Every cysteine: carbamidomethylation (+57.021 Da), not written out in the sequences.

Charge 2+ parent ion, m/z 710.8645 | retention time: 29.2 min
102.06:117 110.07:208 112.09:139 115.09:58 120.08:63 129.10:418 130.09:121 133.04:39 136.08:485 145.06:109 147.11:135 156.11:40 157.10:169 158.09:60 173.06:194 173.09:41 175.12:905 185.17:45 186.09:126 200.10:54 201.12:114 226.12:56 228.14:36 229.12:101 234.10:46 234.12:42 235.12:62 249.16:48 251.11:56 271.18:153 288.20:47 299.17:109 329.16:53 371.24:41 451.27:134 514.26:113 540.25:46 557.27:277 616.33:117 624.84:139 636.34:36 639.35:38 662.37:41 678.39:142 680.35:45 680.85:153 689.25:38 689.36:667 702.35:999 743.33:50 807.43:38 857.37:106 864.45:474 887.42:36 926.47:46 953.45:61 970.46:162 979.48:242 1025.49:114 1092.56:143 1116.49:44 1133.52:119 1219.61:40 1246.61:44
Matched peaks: 175.12 [y_1 +R], 288.20 [y_2 +I], 451.27 [y_3 +Y], 678.39 [y_5 +NI], 807.43 [y_6 +E], 864.45 [y_7 +G], 979.48 [y_8 +D], 1092.56 [y_9 +L], 624.84 [y_10^2 +R], 173.06 [b_1 +[Carbamyl]-E], 329.16 [b_2 +R], 557.27 [b_4 +LD], 743.33 [b_6 +GE], 857.37 [b_7 +N], 970.46 [b_8 +I], 1133.52 [b_9 +Y], 1246.61 [b_10 +I], 158.09 [y_1-17], 271.18 [y_2-17], 616.33 [y_10-17^2], 540.25 [b_4-17], 1116.49 [b_9-17], 145.06 [a_1], 702.35 [prec-17^2], 201.12 [internal LD-28], 228.14 [internal NI], 229.12 [internal LD], 102.06 [E immonium], 112.09 [R-17 immonium], 136.08 [Y immonium]
Sequence: [Carbamyl]-ERLDGENIYIR, probability 99%
Error: +2.7 ppm | Explained intensity: 63% | Bonds covered: 10 of 10 | From protein: Protein 4.1 (EPB41, P11171) | Residues: 652-662 | Organism: Homo sapiens | Order not fixed by the main ion series: none

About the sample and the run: The sample analysed here came from Homo sapiens. Conditions of this sample: material: lung tissue; clinical group: adjacent non-tumor lung; method: label-free LC-MS/MS, Q Exactive, basic reversed-phase fractionation; fraction: bRPLC fraction 03. Protein cleavage by trypsin. Fragmentation: HCD.